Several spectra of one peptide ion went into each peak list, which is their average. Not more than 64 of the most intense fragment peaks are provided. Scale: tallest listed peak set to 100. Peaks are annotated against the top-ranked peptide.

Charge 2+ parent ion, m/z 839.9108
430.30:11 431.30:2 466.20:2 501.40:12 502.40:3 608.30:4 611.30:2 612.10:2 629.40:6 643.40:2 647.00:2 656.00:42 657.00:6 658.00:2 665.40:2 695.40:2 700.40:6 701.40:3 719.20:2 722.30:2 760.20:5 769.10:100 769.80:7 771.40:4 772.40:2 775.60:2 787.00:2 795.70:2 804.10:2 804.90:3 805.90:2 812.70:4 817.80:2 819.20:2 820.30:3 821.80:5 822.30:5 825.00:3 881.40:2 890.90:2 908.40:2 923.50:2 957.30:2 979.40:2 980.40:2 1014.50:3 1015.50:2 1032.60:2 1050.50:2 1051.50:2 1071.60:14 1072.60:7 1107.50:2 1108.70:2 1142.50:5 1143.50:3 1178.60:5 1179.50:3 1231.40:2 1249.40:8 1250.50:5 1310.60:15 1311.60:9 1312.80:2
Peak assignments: 769.10 (y(17)^2), 656.00 (y(15)^2), 1310.60 (y(15)), 1071.60 (y(12)), 501.40 (y(5)), 430.30 (y(4)), 1311.60 (y(15) iso1), 1072.60 (y(12) iso1), 700.40 (y(7)), 629.40 (y(6)), 1142.50 (y(13)), 1178.60 (b(14)), 608.30 (b(7)), 771.40 (y(8)), 1179.50 (b(14) iso1), 1014.50 (y(11)), 1143.50 (y(13) iso1), 701.40 (y(7) iso1), 502.40 (y(5) iso1), 979.40 (b(12)), 466.20 (b(5)), 1015.50 (y(11) iso1), 431.30 (y(4) iso1), 1050.50 (b(13)), 772.40 (y(8) iso1), 908.40 (b(11))
Best hit: AAPEPAAGGDAAAQAPSAR, 0.99
PTMs: none; Monoisotopic mass: 1677.8071 Da; Bonds covered: 11 of 18; Source protein: Cardiolipin synthase (CMP-forming) (Crls1, Q5U2V5); Residues: 75-93

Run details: The biological material was derived from Rattus norvegicus. Fragmentation used: CID. Fragment tolerance: 0.5 m/z.